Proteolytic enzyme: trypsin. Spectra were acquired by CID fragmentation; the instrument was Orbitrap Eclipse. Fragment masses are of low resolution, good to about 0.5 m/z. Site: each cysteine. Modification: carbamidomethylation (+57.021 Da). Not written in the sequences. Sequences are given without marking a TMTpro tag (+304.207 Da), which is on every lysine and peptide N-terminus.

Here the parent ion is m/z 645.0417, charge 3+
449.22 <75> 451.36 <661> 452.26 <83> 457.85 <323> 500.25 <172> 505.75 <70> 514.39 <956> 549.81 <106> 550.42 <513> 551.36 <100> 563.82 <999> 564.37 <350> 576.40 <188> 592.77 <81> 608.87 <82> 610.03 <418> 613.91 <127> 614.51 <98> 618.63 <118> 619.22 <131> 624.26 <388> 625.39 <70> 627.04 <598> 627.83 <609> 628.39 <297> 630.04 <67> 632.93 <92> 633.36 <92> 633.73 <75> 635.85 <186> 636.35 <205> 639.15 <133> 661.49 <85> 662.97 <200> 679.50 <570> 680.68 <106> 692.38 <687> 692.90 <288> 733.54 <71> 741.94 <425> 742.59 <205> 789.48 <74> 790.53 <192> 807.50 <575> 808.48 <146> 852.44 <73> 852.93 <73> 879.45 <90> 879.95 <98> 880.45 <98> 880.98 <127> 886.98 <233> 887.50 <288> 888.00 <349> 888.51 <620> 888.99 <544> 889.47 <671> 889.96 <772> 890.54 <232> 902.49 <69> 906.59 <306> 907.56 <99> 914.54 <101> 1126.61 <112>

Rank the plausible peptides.
RDSGGHLVQEVK [99%]

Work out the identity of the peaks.
- y1, 451.36
- y1+i, 452.26
- b6^2, 457.85
- b7^2, 514.39
- y2, 550.42
- y2+i, 551.36
- b8^2, 563.82
- b2, 576.40
- b9^2, 627.83
- y9^2, 635.85
- prec-18^3, 639.15
- y3-18, 661.49
- y3, 679.50
- y3+i, 680.68
- b10^2, 692.38
- b11^2, 741.94
- y4-18, 789.48
- y4-17, 790.53
- y4, 807.50
- y4+i, 808.48
- y5, 906.59
- y5+i, 907.56
- b6, 914.54
- b8, 1126.61

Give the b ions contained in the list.
b2, b6, b7, b8, b9, b10 and b11.

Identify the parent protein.
Putative ABC transporter ATP-binding protein (KY5_7779, A0A291QMP8), residues 182 to 193.